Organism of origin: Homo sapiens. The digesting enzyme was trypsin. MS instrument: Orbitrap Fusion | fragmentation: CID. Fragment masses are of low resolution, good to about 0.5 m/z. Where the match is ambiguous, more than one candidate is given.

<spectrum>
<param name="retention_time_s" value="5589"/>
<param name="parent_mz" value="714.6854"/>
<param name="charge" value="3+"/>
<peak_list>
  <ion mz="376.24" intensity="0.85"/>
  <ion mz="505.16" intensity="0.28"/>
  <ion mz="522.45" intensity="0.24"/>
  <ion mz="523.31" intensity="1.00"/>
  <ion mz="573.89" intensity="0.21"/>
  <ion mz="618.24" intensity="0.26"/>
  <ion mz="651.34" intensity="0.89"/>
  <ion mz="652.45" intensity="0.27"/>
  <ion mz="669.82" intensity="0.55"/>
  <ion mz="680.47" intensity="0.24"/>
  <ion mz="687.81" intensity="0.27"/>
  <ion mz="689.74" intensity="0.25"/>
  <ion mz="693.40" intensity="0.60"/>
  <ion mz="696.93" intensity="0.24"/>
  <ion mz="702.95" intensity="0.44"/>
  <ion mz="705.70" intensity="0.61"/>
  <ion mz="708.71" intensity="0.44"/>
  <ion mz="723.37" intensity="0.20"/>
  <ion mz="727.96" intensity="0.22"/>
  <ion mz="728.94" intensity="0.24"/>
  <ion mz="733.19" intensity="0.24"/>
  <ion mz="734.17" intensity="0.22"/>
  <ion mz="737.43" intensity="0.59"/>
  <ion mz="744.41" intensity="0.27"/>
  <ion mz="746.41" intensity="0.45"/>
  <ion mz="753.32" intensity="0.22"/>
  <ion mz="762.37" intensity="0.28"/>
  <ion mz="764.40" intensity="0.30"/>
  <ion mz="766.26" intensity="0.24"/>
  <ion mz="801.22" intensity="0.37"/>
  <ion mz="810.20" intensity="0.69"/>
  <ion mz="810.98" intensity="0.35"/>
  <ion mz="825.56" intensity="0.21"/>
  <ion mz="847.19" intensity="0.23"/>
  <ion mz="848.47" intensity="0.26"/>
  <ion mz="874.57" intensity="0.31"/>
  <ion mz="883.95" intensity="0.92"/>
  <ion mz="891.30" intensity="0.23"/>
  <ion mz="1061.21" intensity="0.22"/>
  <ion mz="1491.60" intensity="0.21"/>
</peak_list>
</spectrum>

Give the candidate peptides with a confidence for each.
YHMDASGEAVSETLQFK[TMT6plex]
How sure: very high, 99%

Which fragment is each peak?
376.24 is y1 +K[TMT6plex]; 523.31 is y2 +F; 651.34 is y3 +Q; 764.40 is y4 +L; 618.24 is b5; 762.37 is b7 +SG; 891.30 is b8 +E; 689.74 is b13++; 1491.60 is b14 +L; 810.20 is b15++ +Q; 883.95 is b16++ +F; 848.47 is y5-NH3; 522.45 is b10-H2O++; 737.43 is b14-H2O++; 746.41 is b14++ or y4-H2O; 708.71 is p-H2O+++; 652.45 is y3 iso1

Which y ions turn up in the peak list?
y1, y2, y3 and y4.

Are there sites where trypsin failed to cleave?
No site was missed.

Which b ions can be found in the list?
b5, b7, b8, b13, b14, b15 and b16.

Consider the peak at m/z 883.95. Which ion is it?
The signal at m/z 883.95 is annotated b16++: the first 16 residues (YHMDASGEAVSETLQF), charge 2+.